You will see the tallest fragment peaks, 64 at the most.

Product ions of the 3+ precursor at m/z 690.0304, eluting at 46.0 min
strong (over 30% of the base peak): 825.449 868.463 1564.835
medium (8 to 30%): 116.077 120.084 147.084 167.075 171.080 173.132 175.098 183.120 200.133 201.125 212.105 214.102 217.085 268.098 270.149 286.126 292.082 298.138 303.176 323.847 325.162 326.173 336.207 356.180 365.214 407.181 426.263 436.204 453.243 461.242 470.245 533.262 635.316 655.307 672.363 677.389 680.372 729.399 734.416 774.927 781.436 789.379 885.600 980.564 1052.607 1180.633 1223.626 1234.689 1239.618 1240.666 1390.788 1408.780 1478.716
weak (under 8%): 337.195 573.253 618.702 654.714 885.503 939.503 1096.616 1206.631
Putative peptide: LSSTDPNLQNIPVRTEAGR [90%]
Molecular formula: C86H146N28O31; Monoisotopic mass: 2067.0709 Da; Error: -0.7 ppm; Explained intensity: 38%; Backbone bonds with an ion: 8 of 18; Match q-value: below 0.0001; Protein match: DNA polymerase I (polA, Q8NQS1); Protein positions: 644-662; Neutral mass: 2067.069 Da
Ions assigned:
* 1564.835 = y14
* 868.463 = y8-NH3
* 303.176 = y3
* 173.132 = a2
* 533.262 = y5
* 677.389 = y12++
* 201.125 = b2
* 680.372 = int(PNLQNI)
* 734.416 = y13++
* 1240.666 = y11
* 453.243 = int(PNLQ)
* 1223.626 = y11-NH3
* 270.149 = b3-H2O
* 980.564 = y9-H2O
* 885.503 = y8

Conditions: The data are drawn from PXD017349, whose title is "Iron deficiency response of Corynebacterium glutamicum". Organism of origin: Corynebacterium glutamicum ATCC 13032. Conditions of this sample: strain: ATCC 13032; genotype: wild type; material: cells; medium: glucose minimal medium; time: late exponential phase; treatment: regular iron; dose: 36 µM iron. Protein cleavage by trypsin. Analysis was carried out on TripleTOF 6600.